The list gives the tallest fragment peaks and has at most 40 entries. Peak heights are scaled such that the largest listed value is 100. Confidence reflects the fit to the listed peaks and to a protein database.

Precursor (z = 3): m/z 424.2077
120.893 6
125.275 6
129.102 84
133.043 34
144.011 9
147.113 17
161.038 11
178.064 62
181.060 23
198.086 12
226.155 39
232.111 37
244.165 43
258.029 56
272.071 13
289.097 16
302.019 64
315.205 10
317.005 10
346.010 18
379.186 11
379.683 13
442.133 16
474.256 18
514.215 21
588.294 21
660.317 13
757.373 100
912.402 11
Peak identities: 757.373 (y7) | 129.102 (y1-H2O) | 244.165 (y2) | 226.155 (y2-H2O) | 133.043 (a1) | 514.215 (PSEEA internal) | 147.113 (y1) | 289.097 (b2) | 660.317 (y6) | 272.071 (b2-NH3) | 379.186 (y7^2) | 315.205 (y3)
Best hit: C(+57.02)QPKPSEEAPK (0.99)
Formula: C53H87N15O19S | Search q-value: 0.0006 | Precursor neutral mass: 1269.601 Da | Residues the ladder does not order: C1-Q2, P3-K4, S6-E8

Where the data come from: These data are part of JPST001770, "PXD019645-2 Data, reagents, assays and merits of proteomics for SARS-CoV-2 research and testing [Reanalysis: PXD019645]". Protease for the digest: trypsin. Run on Orbitrap Fusion Lumos.